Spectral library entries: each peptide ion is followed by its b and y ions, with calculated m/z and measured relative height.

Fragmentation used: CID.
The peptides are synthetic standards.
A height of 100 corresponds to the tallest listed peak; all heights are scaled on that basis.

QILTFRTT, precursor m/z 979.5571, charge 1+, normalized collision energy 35
355.234, 6 = b3
377.214, 7 = y3
456.282, 7 = b4
524.283, 9 = y4
603.350, 2 = b5
625.330, 10 = y5
738.414, 6 = y6
759.451, 91 = b6
851.499, 7 = y7
860.499, 100 = b7

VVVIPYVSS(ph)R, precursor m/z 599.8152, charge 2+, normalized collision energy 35
199.144, 16 = b2
298.213, 37 = b3
394.671, 8 = y6++
411.297, 34 = b4
429.149, 6 = y3
451.213, 3 = y7++
500.747, 6 = y8++
508.349, 2 = b5
528.218, 2 = y4
550.281, 25 = y9++
671.413, 1 = b6
691.281, 5 = y5
770.481, 3 = b7
788.334, 100 = y6
857.513, 1 = b8
901.418, 19 = y7
1000.486, 23 = y8

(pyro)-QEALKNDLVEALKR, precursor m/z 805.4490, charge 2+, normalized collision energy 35
303.214, 4 = y2
312.119, 4 = b3
416.298, 6 = y3
425.203, 6 = b4
448.230, 1 = b8++
472.282, 1 = y8++
487.335, 22 = y4
529.304, 4 = y9++
553.298, 4 = b5
562.285, 1 = b10++
593.351, 29 = y10++
616.378, 34 = y5
649.893, 15 = y11++
667.341, 13 = b6
685.412, 22 = y12++
715.446, 25 = y6
718.393, 3 = b13++
749.933, 2 = y13++
782.368, 28 = b7
828.530, 45 = y7
895.452, 4 = b8
943.557, 40 = y8
994.520, 4 = b9
1057.600, 100 = y9
1123.563, 4 = b10
1185.695, 21 = y10
1194.600, 2 = b11
1298.779, 2 = y11
1307.684, 3 = b12
1435.779, 14 = b13

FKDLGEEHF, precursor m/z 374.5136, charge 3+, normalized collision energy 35
166.086, 20 = y1
252.644, 2 = b4++
276.171, 4 = b2
281.119, 12 = y4++
303.145, 6 = y2
309.630, 24 = y5++
345.676, 32 = b6++
366.172, 5 = y6++
391.198, 7 = b3
410.198, 2 = b7++
423.685, 2 = y7++
432.188, 36 = y3
478.727, 58 = b8++
487.733, 100 = y8++
504.282, 22 = b4
561.230, 37 = y4
618.252, 16 = y5

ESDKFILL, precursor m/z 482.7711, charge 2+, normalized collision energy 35
217.082, 14 = b2
245.186, 80 = y2
332.109, 1 = b3
358.270, 6 = y3
360.682, 4 = b6++
417.224, 59 = b7++
418.250, 1 = y7++
460.204, 11 = b4
505.338, 10 = y4
607.272, 2 = b5
633.433, 2 = y5
720.356, 58 = b6
748.460, 34 = y6
833.440, 100 = b7

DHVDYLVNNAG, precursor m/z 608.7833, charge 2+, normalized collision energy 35
375.162, 7 = y4
467.188, 1 = b4
474.231, 5 = y5
478.727, 1 = b8++
535.749, 11 = b9++
551.270, 4 = y10++
571.267, 100 = b10++
587.315, 18 = y6
630.252, 7 = b5
743.336, 10 = b6
750.378, 1 = y7
842.404, 26 = b7
956.447, 4 = b8
1070.490, 4 = b9

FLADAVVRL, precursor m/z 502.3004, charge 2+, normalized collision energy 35
261.160, 37 = b2
288.203, 13 = y2
332.197, 10 = b3
387.271, 23 = y3
428.766, 3 = y8++
436.753, 56 = b8++
447.224, 11 = b4
486.340, 19 = y4
518.261, 8 = b5
557.377, 15 = y5
617.329, 11 = b6
672.404, 24 = y6
716.398, 6 = b7
743.441, 100 = y7
856.525, 2 = y8
872.499, 4 = b8

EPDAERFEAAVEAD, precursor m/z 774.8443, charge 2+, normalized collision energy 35
334.124, 24 = y3
413.167, 2 = b4
433.193, 15 = y4
504.230, 11 = y5
523.233, 2 = b9++
542.209, 1 = b5
558.751, 11 = b10++
575.267, 14 = y6
604.283, 1 = y11++
608.286, 30 = b11++
661.797, 9 = y12++
672.807, 88 = b12++
698.310, 5 = b6
704.310, 14 = y7
708.326, 100 = b13++
710.323, 9 = y13++
845.379, 6 = b7
851.378, 5 = y8
974.421, 18 = b8
1007.479, 4 = y9
1045.458, 23 = b9
1116.496, 31 = b10
1136.522, 3 = y10
1207.559, 13 = y11
1215.564, 72 = b11
1344.607, 5 = b12

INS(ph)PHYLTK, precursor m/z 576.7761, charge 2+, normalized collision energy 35
228.134, 25 = b2
248.160, 14 = y2
315.126, 1 = b5++
331.187, 6 = y5++
361.245, 21 = y3
379.713, 10 = y6++
395.133, 25 = b3
396.657, 2 = b6++
463.213, 12 = y7++
492.185, 2 = b4
503.723, 9 = b8++
520.234, 45 = y8++
524.308, 40 = y4
629.244, 14 = b5
661.367, 8 = y5
758.420, 100 = y6
792.308, 12 = b6
905.392, 14 = b7
925.418, 23 = y7
1006.439, 12 = b8
1039.461, 3 = y8

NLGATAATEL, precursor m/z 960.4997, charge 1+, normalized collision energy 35
356.193, 1 = b4
433.229, 1 = y4
457.241, 4 = b5
504.266, 4 = y5
528.278, 8 = b6
599.315, 12 = b7
605.314, 7 = y6
676.351, 2 = y7
700.362, 16 = b8
733.373, 8 = y8
829.405, 100 = b9
846.457, 4 = y9

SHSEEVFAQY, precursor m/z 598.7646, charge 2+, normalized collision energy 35
182.081, 8 = y1
225.098, 3 = b2
285.611, 1 = b5++
310.140, 21 = y2
312.130, 12 = b3
335.146, 1 = b6++
381.177, 19 = y3
408.680, 14 = b7++
441.173, 9 = b4
444.198, 100 = b8++
508.228, 91 = b9++
528.245, 57 = y4
555.249, 11 = y9++
570.215, 94 = b5
627.314, 8 = y5
669.284, 87 = b6
756.356, 4 = y6
816.352, 91 = b7
885.399, 1 = y7
887.389, 69 = b8
972.431, 1 = y8
1015.448, 66 = b9

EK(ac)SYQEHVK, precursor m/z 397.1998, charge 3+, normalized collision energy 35
147.113, 21 = y1
192.124, 11 = y3++
194.097, 1 = b3++
246.181, 25 = y2
256.645, 6 = y4++
275.629, 22 = b4++
300.155, 16 = b2
320.674, 11 = y5++
339.658, 16 = b5++
383.240, 59 = y3
387.187, 47 = b3
402.206, 4 = y6++
404.180, 3 = b6++
445.722, 100 = y7++
472.709, 96 = b7++
512.283, 75 = y4
522.243, 33 = b8++
530.775, 21 = y8++
550.251, 86 = b4
640.341, 24 = y5
678.309, 13 = b5
803.405, 3 = y6
807.352, 4 = b6
890.437, 10 = y7
944.411, 3 = b7

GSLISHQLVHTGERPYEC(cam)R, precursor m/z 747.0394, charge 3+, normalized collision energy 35
258.145, 2 = b3
335.150, 13 = y2
440.708, 4 = y6++
533.740, 4 = y8++
584.264, 7 = y9++
595.320, 14 = b6
652.794, 16 = y10++
702.328, 15 = y11++
723.378, 6 = b7
724.308, 9 = y5
758.870, 25 = y12++
822.899, 38 = y13++
836.462, 3 = b8
880.409, 2 = y6
891.429, 43 = y14++
935.531, 100 = b9
952.984, 32 = b17++
991.487, 20 = y16++
1048.029, 2 = y17++
1072.590, 2 = b10